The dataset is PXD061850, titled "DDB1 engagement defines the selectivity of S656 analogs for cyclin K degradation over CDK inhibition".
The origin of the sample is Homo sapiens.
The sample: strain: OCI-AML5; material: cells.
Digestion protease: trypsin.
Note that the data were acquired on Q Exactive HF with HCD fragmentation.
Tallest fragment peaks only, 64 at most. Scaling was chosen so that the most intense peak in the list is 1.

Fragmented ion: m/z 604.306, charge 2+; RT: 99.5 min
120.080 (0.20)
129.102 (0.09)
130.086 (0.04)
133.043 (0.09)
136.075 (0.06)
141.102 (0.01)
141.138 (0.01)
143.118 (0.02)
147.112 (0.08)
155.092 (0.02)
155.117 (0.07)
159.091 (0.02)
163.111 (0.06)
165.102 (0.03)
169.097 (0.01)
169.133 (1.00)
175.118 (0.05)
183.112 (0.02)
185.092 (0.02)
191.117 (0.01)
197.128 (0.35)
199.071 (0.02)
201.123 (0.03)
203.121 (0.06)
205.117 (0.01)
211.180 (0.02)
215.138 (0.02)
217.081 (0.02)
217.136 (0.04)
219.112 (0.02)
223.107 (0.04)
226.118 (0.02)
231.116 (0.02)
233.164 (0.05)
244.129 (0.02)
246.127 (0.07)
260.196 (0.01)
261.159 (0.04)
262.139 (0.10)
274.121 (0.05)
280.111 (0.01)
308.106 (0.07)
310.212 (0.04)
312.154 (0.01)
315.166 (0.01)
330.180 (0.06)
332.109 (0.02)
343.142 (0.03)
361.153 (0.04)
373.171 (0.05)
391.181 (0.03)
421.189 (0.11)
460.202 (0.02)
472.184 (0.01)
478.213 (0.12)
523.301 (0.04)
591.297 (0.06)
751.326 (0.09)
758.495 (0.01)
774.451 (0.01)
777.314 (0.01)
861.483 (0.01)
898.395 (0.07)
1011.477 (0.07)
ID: [Delta:H(2)C(2)]-AVLFC[Carbamidomethyl]LSEDK
P(correct): 0.85
Other candidates: another sequence or form (0.15)
Share of listed intensity explained: 79%
Cleavages seen: 8 of 9
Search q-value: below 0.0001
Measured neutral mass: 1206.597 Da
Order taken from the database: A1-V2
Peak identities: 169.133 [a2]; 197.128 [b2]; 120.080 [immonium F]; 478.213 [y4]; 421.189 [int. LFC[Carbamidomethyl]]; 262.139 [y2]; 751.326 [y6]; 129.102 [y1-H2O]; 133.043 [immonium C(cam)]; 147.112 [y1]; 246.127 [int. C[Carbamidomethyl]L-CO]; 1011.477 [y8]; 308.106 [int. FC[Carbamidomethyl]]; 898.395 [y7]; 591.297 [y5]; 233.164 [int. LF-CO]; 274.121 [int. C[Carbamidomethyl]L]; 373.171 [y3-H2O]; 310.212 [b3]; 130.086 [y1-NH3]; 261.159 [int. LF]; 361.153 [int. C[Carbamidomethyl]LS]; 201.123 [int. LS]; 391.181 [y3]; 343.142 [int. C[Carbamidomethyl]LS-H2O]; 460.202 [y4-H2O]; 183.112 [int. LS-H2O]; 332.109 [int. SED]; 217.081 [int. SE]; 199.071 [int. SE-H2O]; 244.129 [y2-H2O]; 280.111 [int. FC[Carbamidomethyl]-CO]